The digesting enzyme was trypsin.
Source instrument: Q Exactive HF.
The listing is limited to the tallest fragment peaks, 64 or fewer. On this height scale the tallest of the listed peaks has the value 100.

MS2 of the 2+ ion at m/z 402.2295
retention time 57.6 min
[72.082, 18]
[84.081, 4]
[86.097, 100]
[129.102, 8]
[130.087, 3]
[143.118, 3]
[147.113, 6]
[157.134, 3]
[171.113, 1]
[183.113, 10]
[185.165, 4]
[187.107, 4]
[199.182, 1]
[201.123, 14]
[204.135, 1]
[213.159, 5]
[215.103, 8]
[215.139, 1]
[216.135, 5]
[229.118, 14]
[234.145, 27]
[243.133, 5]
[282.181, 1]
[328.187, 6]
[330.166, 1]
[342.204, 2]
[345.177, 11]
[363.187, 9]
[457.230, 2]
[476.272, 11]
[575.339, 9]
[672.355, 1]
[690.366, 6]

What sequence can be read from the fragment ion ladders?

Converting the precursor at m/z 402.2295 (2+) to neutral mass gives 802.444 Da.

Reading the y ions from the C-terminus, with water plus a proton (19.018) as the start:
y1 147.113: +128.095 = K
y2 234.145: +87.032 = S
y3 363.187: +129.042 = E
y4 476.272: +113.085 = L/I
y5 575.339: +99.067 = V
y6 690.366: +115.027 = D
MH+ exceeds the last y ion by 113.09, corresponding to L/I

b-ion ladder, read starting at the N-terminus, from a single proton (1.007):
b2 229.118: +228.111 = a gap (could be D + L/I, or E + V, or M + P, in either order)
b3 328.187: +99.069 = V

The peptide assignment is LDVLESK, for which the calculated mass is 802.444 Da. The mass differences alone cannot distinguish L from I.

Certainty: 0.99
Identified fragments: {"imm L/I": 86.10, "y2": 234.15, "imm V": 72.08, "b2": 229.12, "a2": 201.12, "y3-18": 345.18, "y4": 476.27, "y3": 363.19, "y5": 575.34, "int(DV)": 215.10, "y1-18": 129.10, "y1": 147.11, "b3": 328.19, "y6": 690.37, "int(LE)": 243.13, "y2-18": 216.14, "int(VL)": 213.16, "int(VL-28)": 185.17, "imm K-17": 84.08, "int(DV-28)": 187.11, "y1-17": 130.09, "int(VLE)": 342.20, "int(DVLE)": 457.23, "int(LES)": 330.17, "y6-18": 672.36, "int(LE-28)": 215.14}